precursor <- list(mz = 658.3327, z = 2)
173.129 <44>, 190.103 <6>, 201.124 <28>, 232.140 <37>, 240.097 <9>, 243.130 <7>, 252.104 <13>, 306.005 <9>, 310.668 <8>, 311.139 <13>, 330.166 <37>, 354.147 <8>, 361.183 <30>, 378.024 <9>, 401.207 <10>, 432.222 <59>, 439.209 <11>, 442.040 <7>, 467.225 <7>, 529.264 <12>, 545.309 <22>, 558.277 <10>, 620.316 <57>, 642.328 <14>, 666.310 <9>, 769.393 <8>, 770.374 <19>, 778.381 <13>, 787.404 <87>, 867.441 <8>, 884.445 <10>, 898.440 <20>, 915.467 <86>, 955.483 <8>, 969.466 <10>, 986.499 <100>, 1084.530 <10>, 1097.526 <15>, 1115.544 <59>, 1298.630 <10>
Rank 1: SLEAQQNLAEGR (confidence 99%)
Mods: none; Calculated mass: 1314.6528 Da; Mass error: -1.5 ppm; Cleavages seen: 8 of 11; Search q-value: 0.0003
Assignments: a2 = 173.129; b2 = 201.124; y2 = 232.140; b3 = 330.166; y3 = 361.183; b4 = 401.207; y4 = 432.222; b5 = 529.264; y5 = 545.309; y10^2+ = 558.277; y6-17 = 642.328; y7-18 = 769.393; y7-17 = 770.374; y7 = 787.404; b8 = 884.445; y8-17 = 898.440; y8 = 915.467; b9 = 955.483; y9-17 = 969.466; y9 = 986.499; b10 = 1084.530; y10-18 = 1097.526; y10 = 1115.544

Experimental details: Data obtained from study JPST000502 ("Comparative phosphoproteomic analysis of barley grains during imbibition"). Recorded for this sample: organism: Hordeum vulgare; strain: Golden Promise; material: embryo; extract: phosphopeptide enrichment (HAMMOC, titania). Proteins were proteolysed with trypsin. Analysis was carried out on TripleTOF 5600.